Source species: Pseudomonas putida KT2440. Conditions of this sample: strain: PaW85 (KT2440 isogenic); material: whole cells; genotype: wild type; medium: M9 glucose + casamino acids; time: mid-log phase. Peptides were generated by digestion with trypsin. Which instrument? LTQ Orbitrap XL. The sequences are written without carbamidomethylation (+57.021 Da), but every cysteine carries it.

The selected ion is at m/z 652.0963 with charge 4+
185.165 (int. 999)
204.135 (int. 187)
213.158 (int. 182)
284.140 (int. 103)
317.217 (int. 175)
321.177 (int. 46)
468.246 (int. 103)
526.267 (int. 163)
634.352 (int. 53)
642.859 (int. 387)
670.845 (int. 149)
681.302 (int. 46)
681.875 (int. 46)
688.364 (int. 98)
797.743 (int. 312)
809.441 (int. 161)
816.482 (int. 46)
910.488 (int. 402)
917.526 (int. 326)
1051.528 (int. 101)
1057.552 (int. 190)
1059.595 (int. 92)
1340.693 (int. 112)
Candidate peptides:
1. VLSSNRHKITEPWFTDTYLLGK | strong, 90%
Modifications: none; Elemental formula: C120H185N31O34; Calculated mass: 2604.3700 Da; Error: -5.3 ppm; Matched intensity: 60%; Observed mass: 2604.356 Da
Annotated peaks:
204.135: y2
317.217: y3
809.441: y7
910.488: y8
1057.552: y9
1340.693: y11
670.845: y11^2
213.158: b2
681.875: b12^2
185.165: a2
284.140: internal PW